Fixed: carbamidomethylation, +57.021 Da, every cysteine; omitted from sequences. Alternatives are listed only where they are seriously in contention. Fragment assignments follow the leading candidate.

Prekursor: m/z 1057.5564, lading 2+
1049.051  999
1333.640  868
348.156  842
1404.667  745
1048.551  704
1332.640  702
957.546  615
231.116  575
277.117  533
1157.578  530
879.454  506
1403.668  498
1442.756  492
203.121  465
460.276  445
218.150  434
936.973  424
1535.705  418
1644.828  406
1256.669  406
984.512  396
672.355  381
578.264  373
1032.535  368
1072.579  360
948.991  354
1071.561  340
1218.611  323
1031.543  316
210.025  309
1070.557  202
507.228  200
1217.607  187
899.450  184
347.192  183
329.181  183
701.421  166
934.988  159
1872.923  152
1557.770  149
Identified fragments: y2+ (218.15), y8+ (957.55), y9+ (1072.58), y12+ (1442.76), y13+ (1557.77), y14+ (1644.83), y15++ (879.45), y16+ (1872.92), y16++ (936.97), b6+ (672.36), b10+ (1157.58), b15++ (899.45), b16++ (948.99), b17++ (984.51), p-H2O++ (1048.55), p-NH3++ (1049.05)
Match: IKDLSDEQIDQLRNEVAK
Confidence: 0.99
Also possible: none close
Formula: C89H152N26O33
Protein's organism: Pseudomonas aeruginosa
Observed mass: 2113.098 Da

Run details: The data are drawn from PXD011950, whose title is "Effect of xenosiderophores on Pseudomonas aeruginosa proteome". Sample from Pseudomonas aeruginosa PAO1. The peptides come from proteins digested with trypsin. Measured on Q Exactive.